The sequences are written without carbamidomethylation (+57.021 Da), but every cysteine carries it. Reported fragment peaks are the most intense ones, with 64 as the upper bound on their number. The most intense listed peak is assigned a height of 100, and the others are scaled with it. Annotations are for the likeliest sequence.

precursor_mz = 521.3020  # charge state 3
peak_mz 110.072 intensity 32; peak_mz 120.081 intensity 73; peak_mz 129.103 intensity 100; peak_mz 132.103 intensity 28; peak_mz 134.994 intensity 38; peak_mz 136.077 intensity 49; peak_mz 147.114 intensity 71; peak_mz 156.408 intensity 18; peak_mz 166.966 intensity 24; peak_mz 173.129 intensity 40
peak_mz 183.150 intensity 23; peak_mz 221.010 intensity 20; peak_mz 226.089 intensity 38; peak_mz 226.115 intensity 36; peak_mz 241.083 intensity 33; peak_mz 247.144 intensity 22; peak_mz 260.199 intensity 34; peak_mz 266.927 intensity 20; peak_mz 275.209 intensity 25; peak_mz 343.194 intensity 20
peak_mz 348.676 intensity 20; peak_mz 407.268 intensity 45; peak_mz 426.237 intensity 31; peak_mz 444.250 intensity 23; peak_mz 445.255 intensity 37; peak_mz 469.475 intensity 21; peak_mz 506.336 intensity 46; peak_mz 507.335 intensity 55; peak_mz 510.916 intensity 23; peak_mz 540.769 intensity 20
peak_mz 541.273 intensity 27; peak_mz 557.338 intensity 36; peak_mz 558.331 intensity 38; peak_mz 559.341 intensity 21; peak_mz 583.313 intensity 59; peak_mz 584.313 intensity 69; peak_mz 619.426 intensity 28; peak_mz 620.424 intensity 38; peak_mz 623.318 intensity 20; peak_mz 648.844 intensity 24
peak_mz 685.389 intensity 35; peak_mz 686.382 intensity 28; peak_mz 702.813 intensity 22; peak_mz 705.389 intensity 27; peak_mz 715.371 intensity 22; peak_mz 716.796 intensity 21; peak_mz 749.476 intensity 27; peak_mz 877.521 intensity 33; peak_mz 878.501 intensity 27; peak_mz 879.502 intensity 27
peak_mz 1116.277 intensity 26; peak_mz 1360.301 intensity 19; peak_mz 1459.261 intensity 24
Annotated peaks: 129.10 [y1-H2O], 120.08 [F immonium], 147.11 [y1], 506.34 [y4], 407.27 [y3], 557.34 [b5], 685.39 [b6], 260.20 [y2], 877.52 [y7], 426.24 [b4-H2O], 619.43 [y5], 444.25 [b4], 343.19 [b6^2]
First choice: KVESLQEEIVFLK
ID confidence: 99%
Calculated mass: 1560.8763 Da; Precursor mass error: +5.0 ppm; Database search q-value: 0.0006; Precursor neutral mass: 1560.884 Da; Stretches of unproven order: K1-S4

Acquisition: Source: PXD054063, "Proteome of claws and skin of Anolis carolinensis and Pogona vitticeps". Species listed for the study: Anolis carolinensis and Pogona vitticeps. Recorded for this sample: material: back skin. Digestion of the proteins employed trypsin. Instrument: Orbitrap Exploris 480 (fragmentation by HCD).